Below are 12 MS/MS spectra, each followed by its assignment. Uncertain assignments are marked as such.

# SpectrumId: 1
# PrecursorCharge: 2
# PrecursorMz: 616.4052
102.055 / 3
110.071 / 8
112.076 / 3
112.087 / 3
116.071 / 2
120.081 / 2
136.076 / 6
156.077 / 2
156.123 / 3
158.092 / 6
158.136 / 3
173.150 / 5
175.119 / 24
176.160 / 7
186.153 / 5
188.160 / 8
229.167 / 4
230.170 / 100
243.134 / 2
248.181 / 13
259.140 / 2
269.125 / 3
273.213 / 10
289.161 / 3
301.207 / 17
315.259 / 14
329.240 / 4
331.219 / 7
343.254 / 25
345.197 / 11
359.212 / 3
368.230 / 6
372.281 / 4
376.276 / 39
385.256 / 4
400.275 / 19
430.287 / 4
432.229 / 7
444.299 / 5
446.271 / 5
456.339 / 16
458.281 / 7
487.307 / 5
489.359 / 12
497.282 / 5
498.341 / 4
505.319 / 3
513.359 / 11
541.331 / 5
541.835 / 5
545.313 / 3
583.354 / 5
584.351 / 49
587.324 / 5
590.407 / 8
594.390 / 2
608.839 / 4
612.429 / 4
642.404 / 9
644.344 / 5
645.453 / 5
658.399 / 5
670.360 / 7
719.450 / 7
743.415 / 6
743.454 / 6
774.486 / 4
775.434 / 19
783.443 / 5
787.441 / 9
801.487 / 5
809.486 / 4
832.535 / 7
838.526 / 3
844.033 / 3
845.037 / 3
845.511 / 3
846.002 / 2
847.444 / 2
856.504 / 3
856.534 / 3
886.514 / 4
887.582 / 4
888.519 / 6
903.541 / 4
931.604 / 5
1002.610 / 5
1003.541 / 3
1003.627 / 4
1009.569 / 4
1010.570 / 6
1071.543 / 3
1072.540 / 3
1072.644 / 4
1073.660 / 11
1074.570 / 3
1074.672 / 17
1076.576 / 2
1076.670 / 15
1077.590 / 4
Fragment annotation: 102.06 [E immonium], 230.17 [cleaved tag], 273.21 [a1], 301.21 [b1], 372.28 [a2], 376.28 [y1], 400.28 [b2], 489.36 [y2], 513.36 [b3], 590.41 [y3], 642.40 [b4], 719.45 [y4], 743.45 [b5], 832.54 [y5], 838.53 [b6-H2O], 856.53 [b6], 931.60 [y6]
Match: [TMT6plex]-AVLETIK[TMT6plex]
How sure: 0.80
Close rivals: none

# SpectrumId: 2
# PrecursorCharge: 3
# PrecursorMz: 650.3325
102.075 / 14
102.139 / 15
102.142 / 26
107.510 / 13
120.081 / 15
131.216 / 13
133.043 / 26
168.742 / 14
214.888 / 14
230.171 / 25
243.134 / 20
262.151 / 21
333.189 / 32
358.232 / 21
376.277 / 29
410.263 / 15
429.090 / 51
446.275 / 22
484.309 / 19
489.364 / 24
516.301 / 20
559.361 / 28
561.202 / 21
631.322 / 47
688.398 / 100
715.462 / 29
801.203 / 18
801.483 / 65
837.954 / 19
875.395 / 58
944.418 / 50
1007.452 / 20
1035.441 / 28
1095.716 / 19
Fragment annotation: no ion series assigned
Match: no reliable match

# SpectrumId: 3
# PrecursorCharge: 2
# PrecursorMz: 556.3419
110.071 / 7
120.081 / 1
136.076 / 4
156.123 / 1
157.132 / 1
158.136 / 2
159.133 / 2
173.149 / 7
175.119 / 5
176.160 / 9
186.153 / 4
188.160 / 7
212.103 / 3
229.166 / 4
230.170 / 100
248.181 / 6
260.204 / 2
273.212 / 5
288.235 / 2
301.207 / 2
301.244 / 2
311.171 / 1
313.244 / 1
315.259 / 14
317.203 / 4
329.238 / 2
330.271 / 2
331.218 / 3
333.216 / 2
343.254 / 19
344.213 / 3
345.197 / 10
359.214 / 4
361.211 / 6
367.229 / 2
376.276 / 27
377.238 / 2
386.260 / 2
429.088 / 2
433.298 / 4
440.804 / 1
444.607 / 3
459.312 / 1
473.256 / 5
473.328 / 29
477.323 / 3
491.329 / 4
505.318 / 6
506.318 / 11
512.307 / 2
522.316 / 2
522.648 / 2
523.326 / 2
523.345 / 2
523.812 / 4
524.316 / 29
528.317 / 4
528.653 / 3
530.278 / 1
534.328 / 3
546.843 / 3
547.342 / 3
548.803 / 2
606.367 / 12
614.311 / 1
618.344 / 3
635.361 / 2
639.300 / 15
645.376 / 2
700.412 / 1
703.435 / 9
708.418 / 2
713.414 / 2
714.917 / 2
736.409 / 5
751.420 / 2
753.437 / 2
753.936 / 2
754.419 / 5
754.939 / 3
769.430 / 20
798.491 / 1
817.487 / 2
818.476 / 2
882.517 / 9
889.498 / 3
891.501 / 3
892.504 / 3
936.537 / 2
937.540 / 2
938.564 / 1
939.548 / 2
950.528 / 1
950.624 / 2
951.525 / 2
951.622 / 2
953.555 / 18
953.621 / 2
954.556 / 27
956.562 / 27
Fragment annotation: no ion series assigned
Match: no reliable match

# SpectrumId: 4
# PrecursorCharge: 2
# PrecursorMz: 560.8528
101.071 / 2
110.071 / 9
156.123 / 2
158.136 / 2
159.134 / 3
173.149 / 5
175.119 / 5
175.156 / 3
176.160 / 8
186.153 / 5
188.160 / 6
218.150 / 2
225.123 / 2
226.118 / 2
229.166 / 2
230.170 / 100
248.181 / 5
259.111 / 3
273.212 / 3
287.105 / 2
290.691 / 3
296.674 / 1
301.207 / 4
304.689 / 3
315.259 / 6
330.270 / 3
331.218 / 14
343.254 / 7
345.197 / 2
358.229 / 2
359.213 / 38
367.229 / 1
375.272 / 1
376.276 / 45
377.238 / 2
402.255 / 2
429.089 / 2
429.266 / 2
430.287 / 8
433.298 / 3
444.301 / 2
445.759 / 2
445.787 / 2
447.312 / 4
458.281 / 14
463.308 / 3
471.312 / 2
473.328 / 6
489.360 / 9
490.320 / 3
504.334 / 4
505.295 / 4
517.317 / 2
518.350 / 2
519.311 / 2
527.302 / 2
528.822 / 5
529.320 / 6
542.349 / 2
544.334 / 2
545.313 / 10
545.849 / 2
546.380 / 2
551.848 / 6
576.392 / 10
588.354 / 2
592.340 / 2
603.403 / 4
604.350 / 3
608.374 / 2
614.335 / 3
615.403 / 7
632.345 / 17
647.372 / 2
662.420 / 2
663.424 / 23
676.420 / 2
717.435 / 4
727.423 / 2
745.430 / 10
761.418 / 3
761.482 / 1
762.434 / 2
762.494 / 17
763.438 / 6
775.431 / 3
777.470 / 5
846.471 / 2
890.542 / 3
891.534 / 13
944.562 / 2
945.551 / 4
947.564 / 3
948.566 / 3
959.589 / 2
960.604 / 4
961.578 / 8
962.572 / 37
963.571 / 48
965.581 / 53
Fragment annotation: no ion series assigned
Match: no peptide assigned

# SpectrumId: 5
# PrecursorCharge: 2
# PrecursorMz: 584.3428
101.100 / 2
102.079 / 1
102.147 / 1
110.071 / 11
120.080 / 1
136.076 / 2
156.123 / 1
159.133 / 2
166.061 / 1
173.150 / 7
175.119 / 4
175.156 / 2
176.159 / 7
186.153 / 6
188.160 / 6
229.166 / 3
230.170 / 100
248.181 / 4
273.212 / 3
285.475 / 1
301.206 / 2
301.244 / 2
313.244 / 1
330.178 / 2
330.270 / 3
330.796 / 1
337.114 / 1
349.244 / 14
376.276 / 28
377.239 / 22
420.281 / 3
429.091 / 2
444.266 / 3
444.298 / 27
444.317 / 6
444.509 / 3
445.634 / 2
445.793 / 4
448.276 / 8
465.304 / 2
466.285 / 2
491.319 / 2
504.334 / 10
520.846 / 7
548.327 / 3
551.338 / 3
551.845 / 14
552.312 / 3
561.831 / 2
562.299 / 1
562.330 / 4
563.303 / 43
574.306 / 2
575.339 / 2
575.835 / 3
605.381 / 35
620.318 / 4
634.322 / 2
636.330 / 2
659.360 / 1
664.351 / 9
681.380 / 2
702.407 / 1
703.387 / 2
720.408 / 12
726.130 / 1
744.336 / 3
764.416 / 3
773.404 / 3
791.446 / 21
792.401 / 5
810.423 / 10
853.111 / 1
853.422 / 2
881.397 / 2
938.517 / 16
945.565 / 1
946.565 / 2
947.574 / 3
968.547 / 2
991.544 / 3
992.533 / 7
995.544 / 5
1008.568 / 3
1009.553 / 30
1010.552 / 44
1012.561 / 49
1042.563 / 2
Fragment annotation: no ion series assigned
Match: not identified

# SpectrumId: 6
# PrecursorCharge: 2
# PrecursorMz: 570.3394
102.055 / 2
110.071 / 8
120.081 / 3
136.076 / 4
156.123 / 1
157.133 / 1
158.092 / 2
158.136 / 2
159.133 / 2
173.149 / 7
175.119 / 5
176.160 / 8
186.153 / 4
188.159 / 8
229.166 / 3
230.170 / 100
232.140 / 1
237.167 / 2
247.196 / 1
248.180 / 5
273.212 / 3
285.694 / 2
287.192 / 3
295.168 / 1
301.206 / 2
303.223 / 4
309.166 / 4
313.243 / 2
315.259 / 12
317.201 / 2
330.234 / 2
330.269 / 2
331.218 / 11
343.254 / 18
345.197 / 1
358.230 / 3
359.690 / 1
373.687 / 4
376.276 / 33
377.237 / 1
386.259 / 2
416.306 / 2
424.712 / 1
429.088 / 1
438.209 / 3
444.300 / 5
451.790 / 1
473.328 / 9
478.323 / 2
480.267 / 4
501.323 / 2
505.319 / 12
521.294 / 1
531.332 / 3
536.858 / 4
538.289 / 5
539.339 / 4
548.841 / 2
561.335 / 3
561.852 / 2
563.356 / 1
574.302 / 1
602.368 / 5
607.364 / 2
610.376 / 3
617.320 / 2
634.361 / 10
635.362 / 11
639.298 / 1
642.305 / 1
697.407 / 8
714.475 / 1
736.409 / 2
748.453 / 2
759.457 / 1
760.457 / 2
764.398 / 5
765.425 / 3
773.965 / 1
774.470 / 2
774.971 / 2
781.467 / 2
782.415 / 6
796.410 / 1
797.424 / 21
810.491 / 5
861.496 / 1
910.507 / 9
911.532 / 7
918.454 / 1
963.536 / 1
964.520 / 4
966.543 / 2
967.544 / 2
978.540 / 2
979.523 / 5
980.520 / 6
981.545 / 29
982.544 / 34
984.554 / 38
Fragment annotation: no ion series assigned
Match: unassigned

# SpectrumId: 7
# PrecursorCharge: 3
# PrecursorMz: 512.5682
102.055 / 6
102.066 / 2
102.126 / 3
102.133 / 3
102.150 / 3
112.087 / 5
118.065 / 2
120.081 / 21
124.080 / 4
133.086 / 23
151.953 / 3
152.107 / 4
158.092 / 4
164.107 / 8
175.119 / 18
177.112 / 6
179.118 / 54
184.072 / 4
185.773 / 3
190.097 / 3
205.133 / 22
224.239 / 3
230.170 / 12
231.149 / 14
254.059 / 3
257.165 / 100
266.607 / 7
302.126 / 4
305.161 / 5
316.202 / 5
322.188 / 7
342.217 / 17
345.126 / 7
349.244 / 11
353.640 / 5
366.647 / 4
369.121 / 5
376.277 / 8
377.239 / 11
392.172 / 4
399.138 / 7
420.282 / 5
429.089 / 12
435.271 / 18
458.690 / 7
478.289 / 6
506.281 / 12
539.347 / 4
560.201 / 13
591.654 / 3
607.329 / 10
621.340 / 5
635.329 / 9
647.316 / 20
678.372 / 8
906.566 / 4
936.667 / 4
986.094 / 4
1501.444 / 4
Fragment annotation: no ion series assigned
Match: unassigned

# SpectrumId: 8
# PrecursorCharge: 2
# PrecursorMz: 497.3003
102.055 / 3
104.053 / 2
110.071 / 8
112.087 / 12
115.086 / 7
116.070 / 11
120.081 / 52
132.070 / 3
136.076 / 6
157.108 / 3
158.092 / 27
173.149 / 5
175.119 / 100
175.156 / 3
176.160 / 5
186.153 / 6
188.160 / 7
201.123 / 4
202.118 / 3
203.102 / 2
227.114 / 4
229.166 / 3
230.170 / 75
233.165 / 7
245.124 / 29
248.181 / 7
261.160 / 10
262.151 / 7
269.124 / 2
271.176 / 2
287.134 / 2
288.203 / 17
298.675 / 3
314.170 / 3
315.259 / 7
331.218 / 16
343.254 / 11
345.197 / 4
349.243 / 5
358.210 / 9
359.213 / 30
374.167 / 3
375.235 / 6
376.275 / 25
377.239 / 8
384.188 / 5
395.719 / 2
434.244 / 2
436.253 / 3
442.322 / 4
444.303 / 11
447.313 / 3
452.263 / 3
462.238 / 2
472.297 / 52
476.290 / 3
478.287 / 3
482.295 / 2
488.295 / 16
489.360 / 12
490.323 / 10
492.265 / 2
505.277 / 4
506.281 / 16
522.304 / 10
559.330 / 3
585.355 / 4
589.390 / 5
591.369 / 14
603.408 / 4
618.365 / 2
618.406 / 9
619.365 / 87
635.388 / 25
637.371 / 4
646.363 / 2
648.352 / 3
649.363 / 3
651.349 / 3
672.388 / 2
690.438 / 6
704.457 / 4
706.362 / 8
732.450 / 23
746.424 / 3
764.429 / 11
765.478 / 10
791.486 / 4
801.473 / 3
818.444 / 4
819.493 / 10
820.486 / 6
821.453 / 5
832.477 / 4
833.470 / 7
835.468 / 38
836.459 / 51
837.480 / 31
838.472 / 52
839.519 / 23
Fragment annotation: no ion series assigned
Match: unknown

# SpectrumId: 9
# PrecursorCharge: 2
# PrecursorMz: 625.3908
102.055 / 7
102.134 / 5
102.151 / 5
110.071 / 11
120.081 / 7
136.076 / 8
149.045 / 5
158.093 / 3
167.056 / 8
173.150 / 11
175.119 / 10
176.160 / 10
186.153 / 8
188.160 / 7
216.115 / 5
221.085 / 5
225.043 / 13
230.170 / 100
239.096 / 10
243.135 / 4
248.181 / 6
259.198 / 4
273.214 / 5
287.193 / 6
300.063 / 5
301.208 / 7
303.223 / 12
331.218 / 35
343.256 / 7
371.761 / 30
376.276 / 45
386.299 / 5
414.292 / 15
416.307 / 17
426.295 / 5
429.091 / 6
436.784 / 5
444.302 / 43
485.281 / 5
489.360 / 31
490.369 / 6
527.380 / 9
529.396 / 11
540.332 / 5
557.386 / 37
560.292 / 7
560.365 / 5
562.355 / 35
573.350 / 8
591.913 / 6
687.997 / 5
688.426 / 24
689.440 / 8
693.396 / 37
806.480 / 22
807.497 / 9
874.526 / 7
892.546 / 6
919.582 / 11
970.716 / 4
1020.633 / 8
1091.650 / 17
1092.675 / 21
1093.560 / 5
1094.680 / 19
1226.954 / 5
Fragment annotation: no ion series assigned
Match: not identified

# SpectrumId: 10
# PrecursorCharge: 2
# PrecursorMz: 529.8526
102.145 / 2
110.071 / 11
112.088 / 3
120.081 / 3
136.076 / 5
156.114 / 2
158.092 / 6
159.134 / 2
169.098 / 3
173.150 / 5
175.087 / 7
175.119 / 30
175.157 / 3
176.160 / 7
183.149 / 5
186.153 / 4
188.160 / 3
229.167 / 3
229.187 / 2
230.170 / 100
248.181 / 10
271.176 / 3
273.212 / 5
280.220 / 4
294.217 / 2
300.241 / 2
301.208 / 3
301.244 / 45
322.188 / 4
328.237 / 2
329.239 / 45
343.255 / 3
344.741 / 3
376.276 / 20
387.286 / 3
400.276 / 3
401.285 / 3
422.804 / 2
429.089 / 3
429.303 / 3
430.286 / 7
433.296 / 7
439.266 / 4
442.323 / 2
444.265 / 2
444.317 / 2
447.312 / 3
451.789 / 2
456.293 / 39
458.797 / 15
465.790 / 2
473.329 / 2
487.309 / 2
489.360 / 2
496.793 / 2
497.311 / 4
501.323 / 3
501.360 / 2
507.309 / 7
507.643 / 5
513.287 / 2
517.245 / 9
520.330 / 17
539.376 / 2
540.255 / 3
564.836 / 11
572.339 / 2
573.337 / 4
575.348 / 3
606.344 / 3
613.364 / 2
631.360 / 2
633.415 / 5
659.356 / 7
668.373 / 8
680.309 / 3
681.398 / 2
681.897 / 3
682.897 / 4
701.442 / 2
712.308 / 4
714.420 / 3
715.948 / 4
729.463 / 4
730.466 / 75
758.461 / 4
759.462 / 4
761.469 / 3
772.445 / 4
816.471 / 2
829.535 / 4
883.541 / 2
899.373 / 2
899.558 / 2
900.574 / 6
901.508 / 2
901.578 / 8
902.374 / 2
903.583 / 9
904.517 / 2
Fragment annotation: no ion series assigned
Match: no peptide assigned

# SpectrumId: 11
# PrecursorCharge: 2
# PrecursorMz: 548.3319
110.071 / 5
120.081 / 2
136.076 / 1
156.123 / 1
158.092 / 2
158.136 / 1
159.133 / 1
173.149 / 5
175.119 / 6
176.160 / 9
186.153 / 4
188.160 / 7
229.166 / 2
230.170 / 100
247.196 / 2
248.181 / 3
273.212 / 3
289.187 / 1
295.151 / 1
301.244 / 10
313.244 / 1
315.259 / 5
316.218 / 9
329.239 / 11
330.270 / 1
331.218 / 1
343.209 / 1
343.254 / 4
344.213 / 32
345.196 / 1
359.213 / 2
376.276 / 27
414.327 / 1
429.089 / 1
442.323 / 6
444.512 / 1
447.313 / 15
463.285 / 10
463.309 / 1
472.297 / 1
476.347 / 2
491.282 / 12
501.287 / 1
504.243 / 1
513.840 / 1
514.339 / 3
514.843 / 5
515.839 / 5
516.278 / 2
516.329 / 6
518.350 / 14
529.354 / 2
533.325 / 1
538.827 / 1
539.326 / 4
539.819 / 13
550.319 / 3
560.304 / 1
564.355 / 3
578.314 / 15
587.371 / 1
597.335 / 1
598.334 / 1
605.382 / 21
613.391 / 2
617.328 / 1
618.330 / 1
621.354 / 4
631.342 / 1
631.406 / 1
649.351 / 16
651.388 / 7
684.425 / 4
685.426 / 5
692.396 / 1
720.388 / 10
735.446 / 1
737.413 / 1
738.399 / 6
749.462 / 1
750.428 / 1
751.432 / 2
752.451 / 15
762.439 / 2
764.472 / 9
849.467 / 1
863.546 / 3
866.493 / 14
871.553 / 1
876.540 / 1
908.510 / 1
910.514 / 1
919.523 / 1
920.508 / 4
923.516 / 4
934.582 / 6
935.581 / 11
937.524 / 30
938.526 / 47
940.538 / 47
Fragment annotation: no ion series assigned
Match: not identified

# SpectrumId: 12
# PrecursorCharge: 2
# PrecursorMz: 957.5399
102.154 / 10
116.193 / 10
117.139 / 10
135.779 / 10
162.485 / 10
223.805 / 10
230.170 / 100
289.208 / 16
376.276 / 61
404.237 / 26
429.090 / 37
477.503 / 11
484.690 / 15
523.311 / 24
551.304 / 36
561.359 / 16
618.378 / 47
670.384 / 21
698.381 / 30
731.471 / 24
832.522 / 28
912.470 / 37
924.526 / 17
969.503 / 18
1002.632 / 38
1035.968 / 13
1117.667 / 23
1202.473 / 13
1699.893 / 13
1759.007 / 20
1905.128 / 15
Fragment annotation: no ion series assigned
Match: no reliable match

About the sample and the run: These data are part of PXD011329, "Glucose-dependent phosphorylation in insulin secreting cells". The origin of the sample is Rattus norvegicus. The proteins had been digested by trypsin. Instrument: LTQ Orbitrap Elite.